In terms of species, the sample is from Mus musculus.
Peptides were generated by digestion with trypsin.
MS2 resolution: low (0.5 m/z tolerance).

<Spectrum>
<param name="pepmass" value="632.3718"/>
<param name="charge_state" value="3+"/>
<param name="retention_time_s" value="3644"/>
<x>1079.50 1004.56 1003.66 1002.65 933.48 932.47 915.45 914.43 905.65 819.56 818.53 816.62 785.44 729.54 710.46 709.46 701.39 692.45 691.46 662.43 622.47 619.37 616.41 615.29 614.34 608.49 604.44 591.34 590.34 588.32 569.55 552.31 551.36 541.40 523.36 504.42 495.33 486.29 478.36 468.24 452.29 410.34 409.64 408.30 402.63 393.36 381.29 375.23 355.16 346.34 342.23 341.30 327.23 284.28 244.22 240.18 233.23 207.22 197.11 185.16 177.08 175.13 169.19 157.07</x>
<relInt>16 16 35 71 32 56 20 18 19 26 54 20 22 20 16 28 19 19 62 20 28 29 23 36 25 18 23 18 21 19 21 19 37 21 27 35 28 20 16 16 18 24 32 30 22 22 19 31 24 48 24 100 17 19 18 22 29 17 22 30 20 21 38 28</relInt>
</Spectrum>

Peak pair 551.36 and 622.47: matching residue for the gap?
The spacing of 71.11 matches alanine (A), whose residue mass is 71.04.

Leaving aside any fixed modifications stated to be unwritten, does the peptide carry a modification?
No.

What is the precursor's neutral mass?
Applying (m/z − 1.00728) × 3 yields 1894.094 Da.

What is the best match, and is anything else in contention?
{"PAPAASLTLAPSPVAPLPPK": "99%"}

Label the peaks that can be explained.
169.19 b(2), 244.22 y(2), 341.30 y(3), 408.30 b(5), 495.33 b(6), 551.36 y(5), 604.44 y(6)-H2O, 608.49 b(7), 622.47 y(6), 691.46 b(8)-H2O, 692.45 b(8)-H2O 13C, 709.46 b(8), 710.46 b(8) 13C, 818.53 y(8), 819.56 y(8) 13C, 905.65 y(9), 1002.65 y(10), 1003.66 y(10) 13C